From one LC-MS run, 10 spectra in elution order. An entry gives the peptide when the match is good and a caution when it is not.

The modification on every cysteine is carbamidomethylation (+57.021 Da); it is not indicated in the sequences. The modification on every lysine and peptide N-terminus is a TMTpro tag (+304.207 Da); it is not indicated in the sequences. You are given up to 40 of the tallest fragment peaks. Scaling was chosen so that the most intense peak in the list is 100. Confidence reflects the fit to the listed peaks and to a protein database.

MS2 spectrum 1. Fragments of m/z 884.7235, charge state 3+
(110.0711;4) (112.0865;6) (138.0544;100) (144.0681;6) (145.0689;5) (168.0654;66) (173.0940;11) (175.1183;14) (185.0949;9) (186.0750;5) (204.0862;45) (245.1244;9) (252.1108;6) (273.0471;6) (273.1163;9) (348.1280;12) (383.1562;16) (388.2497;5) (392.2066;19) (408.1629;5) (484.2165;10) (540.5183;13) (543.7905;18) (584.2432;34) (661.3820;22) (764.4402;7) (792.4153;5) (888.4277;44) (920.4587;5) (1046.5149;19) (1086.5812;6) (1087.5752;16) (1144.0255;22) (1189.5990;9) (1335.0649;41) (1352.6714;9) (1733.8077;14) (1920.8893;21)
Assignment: not identified
Observed mass: 2651.149 Da

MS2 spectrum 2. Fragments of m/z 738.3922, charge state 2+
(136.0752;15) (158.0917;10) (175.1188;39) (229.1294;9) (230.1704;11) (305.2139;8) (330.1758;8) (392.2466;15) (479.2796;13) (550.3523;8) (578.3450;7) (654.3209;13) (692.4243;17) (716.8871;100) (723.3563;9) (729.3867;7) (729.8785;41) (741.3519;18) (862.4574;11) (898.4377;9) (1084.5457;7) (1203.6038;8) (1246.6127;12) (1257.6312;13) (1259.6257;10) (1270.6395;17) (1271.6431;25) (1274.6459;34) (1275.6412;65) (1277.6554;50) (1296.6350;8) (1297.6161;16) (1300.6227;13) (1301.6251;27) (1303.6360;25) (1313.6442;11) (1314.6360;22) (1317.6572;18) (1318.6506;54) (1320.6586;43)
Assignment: SSVLTGGHEER
Certainty: 0.60
Observed mass: 1474.770 Da
Ion assignments: 729.8785 [precursor-NH3(2+)], 175.1188 [y1], 392.2466 [b1], 479.2796 [b2], 158.0917 [y1-NH3], 898.4377 [y8], 550.3523 [a3], 305.2139 [intact tag], 729.3867 [precursor-H2O(2+)], 1084.5457 [y10], 578.3450 [b3]

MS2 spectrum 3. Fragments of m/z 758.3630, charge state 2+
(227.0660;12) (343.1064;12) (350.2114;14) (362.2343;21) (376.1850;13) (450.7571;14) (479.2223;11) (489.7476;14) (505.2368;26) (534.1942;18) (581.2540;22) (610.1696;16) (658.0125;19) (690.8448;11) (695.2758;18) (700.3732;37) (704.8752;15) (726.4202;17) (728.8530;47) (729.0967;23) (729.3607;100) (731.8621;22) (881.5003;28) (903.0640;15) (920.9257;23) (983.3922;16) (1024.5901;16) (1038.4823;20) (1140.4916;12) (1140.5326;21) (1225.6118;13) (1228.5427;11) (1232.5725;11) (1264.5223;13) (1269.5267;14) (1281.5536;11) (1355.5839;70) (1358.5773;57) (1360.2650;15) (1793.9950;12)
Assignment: AFVNCDENSR
Certainty: 0.60
Observed mass: 1514.711 Da
Ion assignments: 505.2368 [y4], 1140.5326 [b7], 1140.4916 [y9]

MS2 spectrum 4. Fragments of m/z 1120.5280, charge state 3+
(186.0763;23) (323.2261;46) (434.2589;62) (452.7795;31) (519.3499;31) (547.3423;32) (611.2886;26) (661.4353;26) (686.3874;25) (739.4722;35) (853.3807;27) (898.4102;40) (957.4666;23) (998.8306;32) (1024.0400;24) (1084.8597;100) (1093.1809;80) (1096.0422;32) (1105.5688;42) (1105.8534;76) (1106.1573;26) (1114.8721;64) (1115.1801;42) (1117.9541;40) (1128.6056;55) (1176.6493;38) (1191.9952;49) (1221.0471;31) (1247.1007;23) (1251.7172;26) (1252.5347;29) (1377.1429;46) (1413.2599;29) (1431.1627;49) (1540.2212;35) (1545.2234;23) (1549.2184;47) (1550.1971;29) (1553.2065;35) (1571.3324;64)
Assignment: none found
Observed mass: 3358.562 Da

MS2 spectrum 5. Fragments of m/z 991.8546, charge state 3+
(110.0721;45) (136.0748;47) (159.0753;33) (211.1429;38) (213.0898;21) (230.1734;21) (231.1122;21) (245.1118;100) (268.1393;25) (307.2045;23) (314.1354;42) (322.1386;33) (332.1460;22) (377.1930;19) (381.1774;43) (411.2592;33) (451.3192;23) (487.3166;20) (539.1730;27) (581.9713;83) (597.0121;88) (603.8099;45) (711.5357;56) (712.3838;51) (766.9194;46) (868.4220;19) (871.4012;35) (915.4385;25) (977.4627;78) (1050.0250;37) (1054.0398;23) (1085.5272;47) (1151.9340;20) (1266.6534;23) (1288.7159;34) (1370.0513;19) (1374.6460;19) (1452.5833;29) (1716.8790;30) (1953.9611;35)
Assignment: no confident match
Observed mass: 2972.542 Da

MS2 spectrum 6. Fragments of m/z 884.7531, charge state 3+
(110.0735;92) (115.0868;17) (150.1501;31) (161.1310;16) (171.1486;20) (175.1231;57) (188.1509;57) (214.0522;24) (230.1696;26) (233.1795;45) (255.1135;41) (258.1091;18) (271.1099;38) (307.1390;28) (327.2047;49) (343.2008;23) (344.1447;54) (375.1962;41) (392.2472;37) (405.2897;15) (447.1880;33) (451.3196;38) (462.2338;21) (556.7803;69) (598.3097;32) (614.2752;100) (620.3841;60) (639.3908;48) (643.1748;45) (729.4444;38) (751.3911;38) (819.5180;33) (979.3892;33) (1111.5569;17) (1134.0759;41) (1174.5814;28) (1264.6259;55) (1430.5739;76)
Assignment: unknown
Observed mass: 2651.237 Da

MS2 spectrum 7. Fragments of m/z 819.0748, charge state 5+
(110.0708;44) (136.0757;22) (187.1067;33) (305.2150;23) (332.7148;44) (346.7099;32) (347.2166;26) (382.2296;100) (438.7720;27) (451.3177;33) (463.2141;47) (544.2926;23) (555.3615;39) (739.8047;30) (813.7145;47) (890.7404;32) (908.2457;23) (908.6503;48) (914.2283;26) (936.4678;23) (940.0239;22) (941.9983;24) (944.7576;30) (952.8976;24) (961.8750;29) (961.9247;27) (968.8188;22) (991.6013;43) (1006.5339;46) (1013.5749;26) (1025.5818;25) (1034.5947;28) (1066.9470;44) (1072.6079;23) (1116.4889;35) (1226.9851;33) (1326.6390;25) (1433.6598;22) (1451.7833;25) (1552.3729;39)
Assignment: unassigned
Observed mass: 4090.338 Da

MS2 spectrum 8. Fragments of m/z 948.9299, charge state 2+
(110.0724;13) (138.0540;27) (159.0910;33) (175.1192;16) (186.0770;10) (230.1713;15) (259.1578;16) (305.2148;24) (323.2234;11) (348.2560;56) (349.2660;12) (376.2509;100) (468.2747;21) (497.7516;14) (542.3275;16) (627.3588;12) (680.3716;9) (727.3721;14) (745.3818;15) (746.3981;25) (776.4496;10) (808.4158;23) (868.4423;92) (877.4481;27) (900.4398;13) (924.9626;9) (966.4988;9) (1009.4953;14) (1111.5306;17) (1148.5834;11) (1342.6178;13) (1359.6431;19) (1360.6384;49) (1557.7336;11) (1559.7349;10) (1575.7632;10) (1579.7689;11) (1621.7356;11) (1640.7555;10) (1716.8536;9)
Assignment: unassigned
Observed mass: 1895.845 Da

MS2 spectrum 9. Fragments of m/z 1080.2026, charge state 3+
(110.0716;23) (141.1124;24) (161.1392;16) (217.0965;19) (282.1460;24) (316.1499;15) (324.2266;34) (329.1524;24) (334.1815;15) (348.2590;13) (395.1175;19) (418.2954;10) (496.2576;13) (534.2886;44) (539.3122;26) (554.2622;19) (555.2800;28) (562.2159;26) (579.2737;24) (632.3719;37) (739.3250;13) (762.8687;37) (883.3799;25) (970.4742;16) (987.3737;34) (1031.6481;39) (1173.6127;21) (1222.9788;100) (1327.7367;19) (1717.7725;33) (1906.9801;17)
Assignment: unidentified
Observed mass: 3237.586 Da

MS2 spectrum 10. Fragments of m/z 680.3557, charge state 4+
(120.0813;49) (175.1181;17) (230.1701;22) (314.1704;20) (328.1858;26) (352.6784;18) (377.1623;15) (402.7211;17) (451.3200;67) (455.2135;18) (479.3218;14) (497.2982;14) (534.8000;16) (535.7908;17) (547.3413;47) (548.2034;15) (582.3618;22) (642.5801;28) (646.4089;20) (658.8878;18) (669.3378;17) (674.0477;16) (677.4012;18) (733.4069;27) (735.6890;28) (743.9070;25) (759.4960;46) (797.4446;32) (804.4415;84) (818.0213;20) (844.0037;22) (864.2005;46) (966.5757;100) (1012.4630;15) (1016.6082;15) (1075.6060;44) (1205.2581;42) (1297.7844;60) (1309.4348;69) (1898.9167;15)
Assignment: ELVLSSPEDLTQDFEEMK
Certainty: 0.85
Monoisotopic mass: 2717.3967 Da | Precursor mass error: -1.1 ppm | Observed mass: 2717.394 Da | Order not fixed by the main ion series: E1-L2, S5-E16
Ion assignments: 451.3200 [y1], 120.0813 [imm. F], 547.3413 [b2], 759.4960 [b4], 582.3618 [y2], 646.4089 [b3], 455.2135 [internal PEDL]

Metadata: The sample was prepared from Homo sapiens. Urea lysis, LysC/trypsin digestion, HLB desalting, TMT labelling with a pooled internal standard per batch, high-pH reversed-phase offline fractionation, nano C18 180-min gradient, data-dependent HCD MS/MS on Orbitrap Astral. Sample conditions: run type: fraction series; material: spinal cord tissue; extract: high-pH reversed-phase peptide fraction; fraction: 60. enzyme=trypsin. Acquired on Orbitrap Astral with HCD.